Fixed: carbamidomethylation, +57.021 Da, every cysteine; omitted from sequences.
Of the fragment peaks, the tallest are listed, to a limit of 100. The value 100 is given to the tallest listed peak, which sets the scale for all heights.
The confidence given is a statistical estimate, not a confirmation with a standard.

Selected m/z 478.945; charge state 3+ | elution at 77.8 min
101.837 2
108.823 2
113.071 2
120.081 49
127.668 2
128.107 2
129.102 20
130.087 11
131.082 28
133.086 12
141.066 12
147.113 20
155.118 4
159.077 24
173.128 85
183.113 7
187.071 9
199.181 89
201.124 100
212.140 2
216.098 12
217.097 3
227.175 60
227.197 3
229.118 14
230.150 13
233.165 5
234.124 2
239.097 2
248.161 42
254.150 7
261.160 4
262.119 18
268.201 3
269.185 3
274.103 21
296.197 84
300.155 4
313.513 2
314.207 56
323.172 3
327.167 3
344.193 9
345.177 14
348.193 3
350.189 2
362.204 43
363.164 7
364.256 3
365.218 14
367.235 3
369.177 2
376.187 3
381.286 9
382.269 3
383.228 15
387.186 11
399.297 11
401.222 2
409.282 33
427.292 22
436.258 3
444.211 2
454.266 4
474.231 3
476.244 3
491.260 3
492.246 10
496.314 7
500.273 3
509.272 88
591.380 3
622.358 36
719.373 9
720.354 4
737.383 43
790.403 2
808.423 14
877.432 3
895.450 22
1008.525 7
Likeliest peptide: LISILSADLFNTK (confidence 0.99)
Calculated monoisotopic mass: 1433.8130 Da
Explained intensity: 89%
Residues the ladder does not order: none
Identified fragments: y1 = 147.113, y2 = 248.161, y3 = 362.204, y4 = 509.272, y5 = 622.358, y6 = 737.383, y7 = 808.423, y8 = 895.450, b2 = 227.175, b3 = 314.207, b4 = 427.292, y1-H2O = 129.102, y1-NH3 = 130.087, y2-H2O = 230.150, y3-H2O = 344.193, y3-NH3 = 345.177, y4-H2O = 491.260, y4-NH3 = 492.246, y6-H2O = 719.373, y6-NH3 = 720.354, y7-H2O = 790.403, b3-H2O = 296.197, b4-H2O = 409.282, a2 = 199.181, a4 = 399.297, internal SA-CO = 131.082, internal SA-H2O = 141.066, internal SA = 159.077, internal IS-CO = 173.128, internal IS-H2O = 183.113, internal AD = 187.071, internal IS = 201.124, internal NT = 216.098, internal DL = 229.118, internal LF-CO = 233.165, internal FN-CO = 234.124, internal LF = 261.160, internal FN = 262.119, internal SAD = 274.103, internal ADL = 300.155, internal FNT = 363.164, internal DLF = 376.187, internal LSAD = 387.186, internal LFNT = 476.244, imm F = 120.081, internal NT+i = 217.097

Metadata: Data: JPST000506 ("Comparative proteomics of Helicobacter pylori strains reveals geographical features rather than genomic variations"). Experimental condition: organism: Helicobacter pylori. Proteolysis was carried out with trypsin.